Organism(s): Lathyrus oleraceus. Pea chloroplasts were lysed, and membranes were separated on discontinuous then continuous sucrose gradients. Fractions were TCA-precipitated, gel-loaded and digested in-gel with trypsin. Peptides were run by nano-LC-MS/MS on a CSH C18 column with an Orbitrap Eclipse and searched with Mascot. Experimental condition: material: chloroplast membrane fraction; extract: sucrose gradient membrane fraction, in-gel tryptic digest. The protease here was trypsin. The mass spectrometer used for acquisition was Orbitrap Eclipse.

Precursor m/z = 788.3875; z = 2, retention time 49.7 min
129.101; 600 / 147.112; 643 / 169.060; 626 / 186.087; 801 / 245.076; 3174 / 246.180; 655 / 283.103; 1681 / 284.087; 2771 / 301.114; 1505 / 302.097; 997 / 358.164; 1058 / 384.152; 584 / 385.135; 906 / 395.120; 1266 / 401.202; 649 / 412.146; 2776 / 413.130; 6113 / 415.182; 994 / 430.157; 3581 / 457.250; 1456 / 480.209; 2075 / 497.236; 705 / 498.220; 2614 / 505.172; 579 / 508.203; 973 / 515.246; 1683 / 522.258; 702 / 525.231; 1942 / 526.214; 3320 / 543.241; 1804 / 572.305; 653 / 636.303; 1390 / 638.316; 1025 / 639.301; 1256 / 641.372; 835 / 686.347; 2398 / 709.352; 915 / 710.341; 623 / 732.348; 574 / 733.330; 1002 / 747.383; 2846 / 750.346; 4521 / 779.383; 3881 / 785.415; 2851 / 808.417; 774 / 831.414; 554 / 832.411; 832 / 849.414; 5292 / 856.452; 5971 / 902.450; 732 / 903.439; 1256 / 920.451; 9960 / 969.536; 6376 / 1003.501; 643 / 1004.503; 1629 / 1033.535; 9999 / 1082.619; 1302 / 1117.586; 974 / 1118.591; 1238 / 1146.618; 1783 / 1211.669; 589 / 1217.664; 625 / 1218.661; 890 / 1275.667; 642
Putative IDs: {"QGDEILAVNNM(ox)EVK": "99%"}
Mods: oxidation on M11
Chemical formula: C65H110N18O25S
Calculated mass: 1574.7610 Da
Error: -0.4 ppm
Explained intensity: 79%
Cleavages seen: 11 of 13
Protein: C-terminal processing peptidase (KIW84_071701, A0A9D4VIZ7)
Protein positions: 211-224
Taxon: Pisum sativum
Neutral mass: 1574.760 Da
Order taken from the database: Q1-G2, M11-E12
Peak labels:
ion	m/z
y1-H2O	129.101
y1	147.112
b2-NH3	169.060
b2	186.087
internal DE	245.076
y2	246.180
b3-H2O	283.103
b3-NH3	284.087
b3	301.114
internal GDE	302.097
b4-H2O	412.146
b4-NH3	413.130
internal GDEI	415.182
b4	430.157
internal NNM(ox)E	505.172
a5	515.246
y4	522.258
b5-H2O	525.231
b5-NH3	526.214
b5	543.241
y5-CH4SO	572.305
y5	636.303
b6-H2O	638.316
b6-NH3	639.301
y6-CH4SO	686.347
b7-H2O	709.352
b7-NH3	710.341
y6	750.346
parent-H2O(2+)	779.383
y7-CH4SO	785.415
b8-H2O	808.417
y7	849.414
y8-CH4SO	856.452
y8	920.451
y9-CH4SO	969.536
y9	1033.535
y10-CH4SO	1082.619
y10	1146.618
y11-CH4SO	1211.669
y11	1275.667